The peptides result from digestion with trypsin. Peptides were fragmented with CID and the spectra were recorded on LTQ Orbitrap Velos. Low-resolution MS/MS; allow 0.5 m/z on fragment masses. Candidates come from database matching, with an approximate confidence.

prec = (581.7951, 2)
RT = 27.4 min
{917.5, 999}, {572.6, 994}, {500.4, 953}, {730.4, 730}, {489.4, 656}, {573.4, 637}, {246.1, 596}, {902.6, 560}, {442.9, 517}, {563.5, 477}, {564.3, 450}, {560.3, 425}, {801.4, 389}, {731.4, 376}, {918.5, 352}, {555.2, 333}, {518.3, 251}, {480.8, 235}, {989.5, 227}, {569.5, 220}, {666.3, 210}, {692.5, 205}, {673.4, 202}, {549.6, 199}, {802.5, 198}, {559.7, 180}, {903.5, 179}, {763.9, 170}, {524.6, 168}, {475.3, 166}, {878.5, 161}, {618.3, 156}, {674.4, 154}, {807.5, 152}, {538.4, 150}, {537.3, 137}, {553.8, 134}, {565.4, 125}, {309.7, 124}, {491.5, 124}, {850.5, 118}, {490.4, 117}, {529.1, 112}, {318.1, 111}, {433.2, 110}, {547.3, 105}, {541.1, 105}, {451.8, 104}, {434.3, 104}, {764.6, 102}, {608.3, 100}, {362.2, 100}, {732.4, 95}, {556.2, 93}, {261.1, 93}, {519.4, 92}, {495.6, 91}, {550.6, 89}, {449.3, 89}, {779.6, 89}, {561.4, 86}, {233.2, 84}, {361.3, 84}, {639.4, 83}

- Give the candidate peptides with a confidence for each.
  YPTAGLAQDAR 99%

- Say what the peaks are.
  233.2 is a2, 246.1 is y2, 261.1 is b2, 361.3 is y3, 362.2 is b3, 433.2 is b4, 451.8 is y9^2+, 489.4 is y4, 490.4 is y4 13C, 500.4 is y10^2+, 560.3 is y5, 561.4 is y5 13C, 572.6 is prec-H2O^2+, 673.4 is y6, 730.4 is y7, 731.4 is y7 13C, 801.4 is y8, 902.6 is y9, 903.5 is y9 13C, 917.5 is b9, 918.5 is b9 13C

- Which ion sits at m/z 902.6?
  Assignment for m/z 902.6: y9, i.e. the last 9 residues (TAGLAQDAR), charge 1+.